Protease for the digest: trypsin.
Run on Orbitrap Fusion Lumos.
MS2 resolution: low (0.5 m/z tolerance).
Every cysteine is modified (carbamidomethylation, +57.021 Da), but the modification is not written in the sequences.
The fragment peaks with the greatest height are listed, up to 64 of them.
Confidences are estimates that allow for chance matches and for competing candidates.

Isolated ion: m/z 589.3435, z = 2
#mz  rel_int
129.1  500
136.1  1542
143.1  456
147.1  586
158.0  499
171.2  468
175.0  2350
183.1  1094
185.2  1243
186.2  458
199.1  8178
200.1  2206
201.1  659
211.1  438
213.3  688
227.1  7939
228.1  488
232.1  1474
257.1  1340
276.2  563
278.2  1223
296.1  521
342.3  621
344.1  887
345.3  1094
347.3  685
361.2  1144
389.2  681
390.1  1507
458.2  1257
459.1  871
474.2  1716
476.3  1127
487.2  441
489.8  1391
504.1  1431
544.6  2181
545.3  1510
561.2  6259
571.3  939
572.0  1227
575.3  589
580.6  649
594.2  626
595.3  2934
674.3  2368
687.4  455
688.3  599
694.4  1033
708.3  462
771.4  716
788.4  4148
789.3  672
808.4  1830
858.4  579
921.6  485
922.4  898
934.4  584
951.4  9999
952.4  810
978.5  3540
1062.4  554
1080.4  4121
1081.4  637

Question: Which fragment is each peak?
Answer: y1 = 175.0; y2 = 232.1; y3 = 345.3; y4 = 458.2; y5 = 595.3; y6 = 694.4; y7 = 808.4; y8 = 921.6; y9 = 978.5; y9 2+ = 489.8; b3 = 257.1; y1-NH3 = 158.0; b2-NH3 = 183.1; a4 = 342.3

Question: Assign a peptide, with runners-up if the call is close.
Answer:
* AQGLNVHLIGR (almost certain)

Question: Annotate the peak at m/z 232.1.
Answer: mz=232.1; ion=y2; description=the last 2 residues (GR), charge 1+

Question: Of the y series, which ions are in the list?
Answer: y1, y2, y3, y4, y5, y6, y7, y8 and y9.